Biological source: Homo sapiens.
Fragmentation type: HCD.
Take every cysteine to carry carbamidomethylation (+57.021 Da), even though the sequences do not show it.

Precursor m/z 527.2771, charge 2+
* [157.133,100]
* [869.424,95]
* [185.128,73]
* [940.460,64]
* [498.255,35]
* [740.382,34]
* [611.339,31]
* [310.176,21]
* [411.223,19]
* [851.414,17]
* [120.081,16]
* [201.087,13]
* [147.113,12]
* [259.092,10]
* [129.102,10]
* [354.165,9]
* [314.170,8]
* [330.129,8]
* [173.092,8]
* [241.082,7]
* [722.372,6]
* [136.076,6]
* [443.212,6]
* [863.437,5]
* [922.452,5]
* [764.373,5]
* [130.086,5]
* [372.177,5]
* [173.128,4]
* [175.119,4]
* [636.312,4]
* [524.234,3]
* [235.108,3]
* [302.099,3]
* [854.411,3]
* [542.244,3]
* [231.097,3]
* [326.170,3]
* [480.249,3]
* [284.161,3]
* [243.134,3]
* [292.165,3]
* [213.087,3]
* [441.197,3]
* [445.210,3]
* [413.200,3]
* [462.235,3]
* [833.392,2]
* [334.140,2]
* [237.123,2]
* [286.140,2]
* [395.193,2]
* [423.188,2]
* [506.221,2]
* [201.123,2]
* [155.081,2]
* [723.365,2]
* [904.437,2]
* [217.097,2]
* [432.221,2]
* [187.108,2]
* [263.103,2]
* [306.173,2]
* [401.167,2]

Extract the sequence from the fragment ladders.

Taking the precursor at m/z 527.2771 with its charge of 2+, we get a neutral mass of 1052.540 Da.

y ions: C-terminus first, starting mass water plus a proton (19.018):
y1 147.113: +128.095 = K
y2 310.176: +163.063 = Y
y3 411.223: +101.047 = T
y4 498.255: +87.032 = S
y5 611.339: +113.084 = L/I
y6 740.382: +129.043 = E
y7 869.424: +129.042 = E
y8 940.460: +71.036 = A
Difference between MH+ and the last y ion: 113.09 = L/I

The b series goes from the N-terminus, and its starting value is a proton (1.007):
b2 185.128: +184.121 = a gap, perhaps A + L/I
b3 314.170: +129.042 = E
b4 443.212: +129.042 = E

We match the spectrum to LAEELSTYK, calculated mass 1052.539 Da. These steps cannot tell L from I.

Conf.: 99%
What each peak is: 129.10 (y1-H2O), 130.09 (y1-NH3), 136.08 (imm. Y), 147.11 (y1), 157.13 (a2), 173.09 (int AE-CO), 173.13 (int LS-CO), 185.13 (b2), 201.09 (int AE), 201.12 (int LS), 231.10 (int EE-CO), 241.08 (int EE-H2O), 243.13 (int EL), 259.09 (int EE), 292.17 (y2-H2O), 306.17 (y5²⁺), 310.18 (y2), 314.17 (b3), 330.13 (int AEE), 354.17 (int EEL-H2O), 372.18 (int EEL), 411.22 (y3), 443.21 (b4), 480.25 (y4-H2O), 498.26 (y4), 611.34 (y5), 722.37 (y6-H2O), 740.38 (y6), 851.41 (y7-H2O), 869.42 (y7), 922.45 (y8-H2O), 940.46 (y8)